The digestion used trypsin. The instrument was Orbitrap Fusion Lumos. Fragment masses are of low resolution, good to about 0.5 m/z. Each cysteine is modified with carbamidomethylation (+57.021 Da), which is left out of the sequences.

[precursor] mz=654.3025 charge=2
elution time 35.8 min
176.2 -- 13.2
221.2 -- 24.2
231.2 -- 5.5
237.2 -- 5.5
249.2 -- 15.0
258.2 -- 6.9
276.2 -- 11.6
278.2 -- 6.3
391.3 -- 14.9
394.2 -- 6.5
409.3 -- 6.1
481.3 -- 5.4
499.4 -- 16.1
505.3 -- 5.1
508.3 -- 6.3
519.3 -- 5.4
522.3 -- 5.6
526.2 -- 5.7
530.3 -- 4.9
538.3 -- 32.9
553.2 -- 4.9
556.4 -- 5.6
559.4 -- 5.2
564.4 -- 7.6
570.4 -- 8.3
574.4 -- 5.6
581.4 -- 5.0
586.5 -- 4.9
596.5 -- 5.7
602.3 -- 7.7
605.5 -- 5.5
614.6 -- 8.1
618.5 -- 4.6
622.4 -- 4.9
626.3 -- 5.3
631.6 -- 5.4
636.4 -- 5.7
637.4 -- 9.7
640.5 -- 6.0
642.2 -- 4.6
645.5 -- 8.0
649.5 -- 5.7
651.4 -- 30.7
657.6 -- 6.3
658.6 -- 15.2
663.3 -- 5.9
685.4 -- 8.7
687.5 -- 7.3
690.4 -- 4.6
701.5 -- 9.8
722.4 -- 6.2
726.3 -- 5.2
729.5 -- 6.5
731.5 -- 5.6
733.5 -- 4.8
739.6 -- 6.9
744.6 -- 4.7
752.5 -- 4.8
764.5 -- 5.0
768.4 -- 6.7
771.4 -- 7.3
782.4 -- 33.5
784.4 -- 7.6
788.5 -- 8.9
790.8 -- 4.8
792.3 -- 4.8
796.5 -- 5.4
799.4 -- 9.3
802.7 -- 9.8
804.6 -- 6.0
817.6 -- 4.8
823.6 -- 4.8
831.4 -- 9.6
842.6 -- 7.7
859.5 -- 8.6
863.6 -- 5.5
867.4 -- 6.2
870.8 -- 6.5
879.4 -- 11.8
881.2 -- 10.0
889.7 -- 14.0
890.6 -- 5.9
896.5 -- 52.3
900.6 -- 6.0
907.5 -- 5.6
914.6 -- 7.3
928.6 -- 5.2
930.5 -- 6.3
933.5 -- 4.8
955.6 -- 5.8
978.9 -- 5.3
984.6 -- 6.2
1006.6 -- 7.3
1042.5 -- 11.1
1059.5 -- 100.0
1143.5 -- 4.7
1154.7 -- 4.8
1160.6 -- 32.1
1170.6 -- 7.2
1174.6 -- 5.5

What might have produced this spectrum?
FTYNMLFDEK (prob. 0.99)

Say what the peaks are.
221.2  a2
231.2  b2-H2O
249.2  b2
258.2  y2-H2O
276.2  y2
391.3  y3
394.2  b3-H2O
508.3  b4-H2O
526.2  b4
538.3  y4
645.5  precursor-H2O²⁺
651.4  y5
764.5  y6-H2O
782.4  y6
879.4  y7-NH3
896.5  y7
1042.5  y8-NH3
1059.5  y8
1160.6  y9